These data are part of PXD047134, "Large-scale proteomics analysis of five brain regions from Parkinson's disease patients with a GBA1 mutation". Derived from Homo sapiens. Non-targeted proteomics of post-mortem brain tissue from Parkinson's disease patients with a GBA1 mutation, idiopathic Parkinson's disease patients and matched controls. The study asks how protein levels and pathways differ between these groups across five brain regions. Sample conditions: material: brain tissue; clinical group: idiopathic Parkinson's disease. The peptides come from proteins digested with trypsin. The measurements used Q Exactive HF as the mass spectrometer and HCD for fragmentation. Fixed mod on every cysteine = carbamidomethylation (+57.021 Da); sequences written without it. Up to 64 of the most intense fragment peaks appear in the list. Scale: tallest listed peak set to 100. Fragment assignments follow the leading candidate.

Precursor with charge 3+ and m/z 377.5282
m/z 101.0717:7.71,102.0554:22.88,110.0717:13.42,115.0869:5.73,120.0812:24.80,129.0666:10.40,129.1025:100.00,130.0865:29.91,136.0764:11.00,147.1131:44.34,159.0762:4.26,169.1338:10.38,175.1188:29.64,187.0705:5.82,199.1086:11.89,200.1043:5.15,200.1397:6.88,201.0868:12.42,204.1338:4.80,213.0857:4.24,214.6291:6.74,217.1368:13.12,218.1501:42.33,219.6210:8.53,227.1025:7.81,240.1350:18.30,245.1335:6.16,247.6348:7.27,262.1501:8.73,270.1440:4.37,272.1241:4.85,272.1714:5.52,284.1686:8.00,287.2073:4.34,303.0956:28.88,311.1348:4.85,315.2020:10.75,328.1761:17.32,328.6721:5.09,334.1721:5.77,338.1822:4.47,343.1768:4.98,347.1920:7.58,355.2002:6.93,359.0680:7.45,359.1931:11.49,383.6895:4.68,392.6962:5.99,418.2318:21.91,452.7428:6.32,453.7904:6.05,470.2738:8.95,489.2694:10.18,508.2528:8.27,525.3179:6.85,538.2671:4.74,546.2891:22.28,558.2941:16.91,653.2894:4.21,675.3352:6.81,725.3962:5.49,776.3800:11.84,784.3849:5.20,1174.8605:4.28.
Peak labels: y1 at 147.1131, y2 at 218.1501, y3 at 347.1920, y4 at 418.2318, y5 at 489.2694, y5²⁺ at 245.1335, y6 at 546.2891, y7 at 675.3352, y8 at 776.3800, y9²⁺ at 452.7428, b2 at 227.1025, b3 at 355.2002, b8 at 784.3849, b8²⁺ at 392.6962, y1-H2O at 129.1025, y1-NH3 at 130.0865, y2-H2O at 200.1397, y10-H2O²⁺ at 508.2528, b4-H2O²⁺ at 219.6210, b8-H2O²⁺ at 383.6895, a2 at 199.1086, internal GAA at 200.1043, internal AAE at 272.1241, internal EKT at 359.1931, imm E at 102.0554
Top candidate: PEKTEGAAEAK
How sure: near certain, 99%
Molecular formula: C47H79N13O19 | Calculated monoisotopic mass: 1129.5615 Da | Organism: Homo sapiens | Neutral mass: 1129.563 Da | Peptide ends: one end was not made by the enzyme | Order taken from the database: P1-E2